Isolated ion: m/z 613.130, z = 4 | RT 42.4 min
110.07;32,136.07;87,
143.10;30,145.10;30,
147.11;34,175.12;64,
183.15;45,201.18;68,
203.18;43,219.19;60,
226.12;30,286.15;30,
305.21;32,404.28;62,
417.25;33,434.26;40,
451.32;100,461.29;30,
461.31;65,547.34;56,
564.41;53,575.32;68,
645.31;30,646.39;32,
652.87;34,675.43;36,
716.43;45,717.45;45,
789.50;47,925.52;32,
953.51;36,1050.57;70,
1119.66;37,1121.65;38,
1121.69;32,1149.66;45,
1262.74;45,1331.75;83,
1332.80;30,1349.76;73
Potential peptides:
1) [iTRAQ8plex]-YRPTMPVLSVVIPQLK[iTRAQ8plex], probability 75%
2) [iTRAQ8plex]-YRPTMPVISVVIPQLK[iTRAQ8plex], probability 20%
The sequence fits with Ile and with Leu.
Peak identities (top candidate): 451.32 [y1], 564.41 [y2], 789.50 [y4], 953.51 [b5], 1050.57 [b6], 1149.66 [b7], 575.32 [b7^2+], 1262.74 [b8], 1349.76 [b9], 675.43 [y3-NH3], 1331.75 [b9-H2O], 925.52 [a5], 1121.65 [a7], 136.07 [immonium Y], 305.21 [intact tag]

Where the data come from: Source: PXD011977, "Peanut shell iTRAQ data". Species of origin: Arachis hypogaea. Conditions of this sample: run type: fraction series; material: shell; extract: high-pH reversed-phase peptide fraction; itraq channels: mixed treatment conditions. Digestion protease: trypsin. The mass spectrometer was TripleTOF 5600.